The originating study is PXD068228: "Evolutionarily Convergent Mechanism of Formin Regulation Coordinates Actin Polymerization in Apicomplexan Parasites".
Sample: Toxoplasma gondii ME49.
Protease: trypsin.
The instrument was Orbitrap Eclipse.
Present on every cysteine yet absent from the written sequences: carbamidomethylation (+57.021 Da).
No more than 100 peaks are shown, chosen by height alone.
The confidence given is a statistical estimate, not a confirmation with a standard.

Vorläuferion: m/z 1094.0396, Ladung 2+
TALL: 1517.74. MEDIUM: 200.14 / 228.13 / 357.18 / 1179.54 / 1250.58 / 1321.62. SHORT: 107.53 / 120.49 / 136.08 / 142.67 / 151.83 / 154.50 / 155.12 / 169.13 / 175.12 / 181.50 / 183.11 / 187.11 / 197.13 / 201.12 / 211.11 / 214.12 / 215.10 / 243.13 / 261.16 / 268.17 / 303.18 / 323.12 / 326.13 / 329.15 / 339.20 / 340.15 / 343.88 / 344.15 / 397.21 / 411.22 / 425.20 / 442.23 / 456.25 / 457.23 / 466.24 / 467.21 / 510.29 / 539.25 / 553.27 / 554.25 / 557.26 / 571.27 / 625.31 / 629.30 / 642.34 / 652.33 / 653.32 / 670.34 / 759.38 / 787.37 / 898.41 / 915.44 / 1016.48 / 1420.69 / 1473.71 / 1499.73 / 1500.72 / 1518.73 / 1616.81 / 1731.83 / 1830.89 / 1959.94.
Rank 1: NIEVDVPVAAYTQGTYYQR
P(correct): 99%
Theoretical neutral mass: 2186.0644 Da
Mass error: +0.1 ppm
Explained intensity: 89%
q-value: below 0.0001
Source protein: Inner membrane complex protein 20 (TGME49_271930, S8EYN9)
Protein positions: 170-188
Organism: Toxoplasma gondii
Assigned peaks: 175.12: y1; 303.18: y2; 466.24: y3; 629.30: y4; 787.37: y6; 915.44: y7; 1016.48: y8; 1179.54: y9; 1250.58: y10; 1321.62: y11; 1420.69: y12; 1517.74: y13; 759.38: y13^2; 1616.81: y14; 1731.83: y15; 1830.89: y16; 1959.94: y17; 228.13: b2; 357.18: b3; 456.25: b4; 571.27: b5; 670.34: b6; 898.41: y7-NH3; 1499.73: y13-H2O; 1500.72: y13-NH3; 211.11: b2-NH3; 340.15: b3-NH3; 553.27: b5-H2O; 554.25: b5-NH3; 652.33: b6-H2O; 200.14: a2; 642.34: a6; 169.13: internal-VP-CO; 187.11: internal-VD-CO; 197.13: internal-VP; 215.10: internal-VD; 243.13: internal-IE; 268.17: internal-PVA; 326.13: internal-EVD-H2O; 339.20: internal-PVAA; 344.15: internal-EVD; 411.22: internal-VDVP; 457.23: internal-IEVD; 136.08: Imm-Y